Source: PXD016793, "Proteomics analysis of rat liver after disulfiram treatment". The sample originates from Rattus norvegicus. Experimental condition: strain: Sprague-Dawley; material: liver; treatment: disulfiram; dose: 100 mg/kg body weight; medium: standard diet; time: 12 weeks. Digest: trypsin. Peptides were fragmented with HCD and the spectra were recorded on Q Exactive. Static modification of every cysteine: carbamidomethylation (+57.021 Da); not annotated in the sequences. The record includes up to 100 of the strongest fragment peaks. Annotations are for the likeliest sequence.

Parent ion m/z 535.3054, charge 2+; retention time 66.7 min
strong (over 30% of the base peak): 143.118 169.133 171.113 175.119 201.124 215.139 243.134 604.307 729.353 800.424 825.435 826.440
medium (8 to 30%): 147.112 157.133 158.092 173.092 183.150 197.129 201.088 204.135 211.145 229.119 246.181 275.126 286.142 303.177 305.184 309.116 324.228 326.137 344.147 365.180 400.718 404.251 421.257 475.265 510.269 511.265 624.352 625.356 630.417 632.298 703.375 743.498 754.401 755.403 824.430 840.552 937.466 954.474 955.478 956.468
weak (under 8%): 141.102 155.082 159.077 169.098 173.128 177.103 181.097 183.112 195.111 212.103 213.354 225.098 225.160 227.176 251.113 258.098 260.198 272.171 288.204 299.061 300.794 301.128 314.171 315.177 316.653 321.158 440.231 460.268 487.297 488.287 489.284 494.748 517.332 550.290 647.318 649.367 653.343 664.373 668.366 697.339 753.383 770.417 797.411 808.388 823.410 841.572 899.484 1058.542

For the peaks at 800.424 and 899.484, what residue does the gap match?
It works out to 99.060, which fits valine (V) (residue mass 99.068).

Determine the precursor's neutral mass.
1068.596 Da = 2 × (m/z − 1.00728).

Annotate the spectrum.
175.12 y1; 475.27 y4; 604.31 y5; 703.38 y6; 800.42 y7; 400.72 y7^2+; 899.48 y8; 171.11 b2; 158.09 y1-NH3; 143.12 a2

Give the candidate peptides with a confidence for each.
GLVPVEQATR 99%